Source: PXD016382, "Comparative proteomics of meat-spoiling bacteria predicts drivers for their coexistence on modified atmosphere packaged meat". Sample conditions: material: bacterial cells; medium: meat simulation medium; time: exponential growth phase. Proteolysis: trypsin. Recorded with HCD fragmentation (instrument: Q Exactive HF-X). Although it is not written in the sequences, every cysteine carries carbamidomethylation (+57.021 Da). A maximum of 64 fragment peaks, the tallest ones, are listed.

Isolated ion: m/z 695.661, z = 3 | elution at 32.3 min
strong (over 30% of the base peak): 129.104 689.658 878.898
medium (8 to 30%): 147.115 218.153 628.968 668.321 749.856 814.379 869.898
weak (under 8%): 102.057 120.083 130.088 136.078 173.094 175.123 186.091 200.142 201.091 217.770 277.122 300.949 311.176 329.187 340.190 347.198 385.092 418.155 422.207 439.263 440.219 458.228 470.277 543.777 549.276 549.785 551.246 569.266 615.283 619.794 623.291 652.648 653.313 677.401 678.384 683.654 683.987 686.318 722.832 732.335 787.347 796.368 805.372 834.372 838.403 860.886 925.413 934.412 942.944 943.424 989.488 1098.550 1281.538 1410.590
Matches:
1) EAKEEYPREDGASFEEAK	99%
Modifications: none; Elemental formula: C89H133N23O35; Monoisotopic mass: 2083.9334 Da; Share of listed intensity explained: 82%; Backbone bonds with an ion: 12 of 17; Organism: Carnobacterium maltaromaticum; Measured neutral mass: 2083.961 Da; Order not shown by the fragments: R8-D10, G11-F14
Marked peaks:
- a(1), 102.06
- Imm-F, 120.08
- y(1)-18, 129.10
- y(1)-17, 130.09
- Imm-Y, 136.08
- y(1), 147.12
- a(2), 173.09
- y(2)-18, 200.14
- b(2), 201.09
- y(2), 218.15
- internal FE, 277.12
- b(3)-18, 311.18
- b(3), 329.19
- y(3), 347.20
- b(4)-18, 440.22
- b(4), 458.23
- b(5)-18, 569.27
- b(10)-18^2+, 615.28
- y(11)^2+, 619.79
- y(16)^3+, 628.97
- y(17)^3+, 652.65
- y(12)^2+, 668.32
- precursor-18^3+, 689.66
- b(13)-18^2+, 722.83
- b(6)-18, 732.34
- y(13)^2+, 749.86
- b(14)-18^2+, 796.37
- b(14)^2+, 805.37
- y(14)^2+, 814.38
- y(8), 838.40
- b(15)-18^2+, 860.89
- b(15)^2+, 869.90
- y(15)^2+, 878.90
- b(16)-18^2+, 925.41
- b(16)^2+, 934.41
- y(16)^2+, 942.94